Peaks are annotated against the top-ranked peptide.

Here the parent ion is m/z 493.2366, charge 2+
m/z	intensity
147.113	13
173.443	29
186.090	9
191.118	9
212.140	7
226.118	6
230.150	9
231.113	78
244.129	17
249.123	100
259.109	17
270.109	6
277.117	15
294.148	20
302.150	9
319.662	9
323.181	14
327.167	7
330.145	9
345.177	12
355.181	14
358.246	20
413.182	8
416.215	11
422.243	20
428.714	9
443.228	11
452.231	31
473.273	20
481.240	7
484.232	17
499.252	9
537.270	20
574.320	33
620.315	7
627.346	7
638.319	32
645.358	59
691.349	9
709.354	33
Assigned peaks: 147.113 [y1 +K] | 294.148 [y2 +M[Oxidation]] | 422.243 [y3 +K] | 537.270 [y4 +D] | 638.319 [y5 +T] | 319.662 [y5²⁺] | 709.354 [y6 +A] | 355.181 [y6²⁺] | 428.714 [y7²⁺ +F] | 277.117 [b2 +EF] | 230.150 [y2-CH4SO] | 358.246 [y3-CH4SO] | 473.273 [y4-CH4SO] | 574.320 [y5-CH4SO] | 645.358 [y6-CH4SO] | 691.349 [y6-H2O] | 323.181 [y6-CH4SO²⁺] | 259.109 [b2-H2O] | 330.145 [b3-H2O] | 249.123 [a2] | 484.232 [precursor-H2O²⁺] | 244.129 [int DK] | 327.167 [int TDK-H2O] | 345.177 [int TDK] | 416.215 [int ATDK]
Best hit: EFATDKM[Oxidation]K, 99%
PTMs: oxidation on M7; Elemental formula: C42H68N10O15S; Calculated monoisotopic mass: 984.4586 Da; Precursor mass error: +0.0 ppm; Intensity explained: 70%; Taxon: Clostridioides difficile

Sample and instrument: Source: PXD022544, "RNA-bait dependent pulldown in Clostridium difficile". Source organism: Clostridioides difficile 630. RNA-binding proteins of Clostridium difficile strain 630 were captured from cell lysate with biotinylated bait RNAs on streptavidin beads and identified by mass spectrometry. Experimental condition: strain: 630; material: cell lysate; extract: RNA-bait pull-down eluate (streptavidin beads). Peptides were produced with trypsin as the protease. The spectra come from Orbitrap Fusion, and fragmentation was by HCD.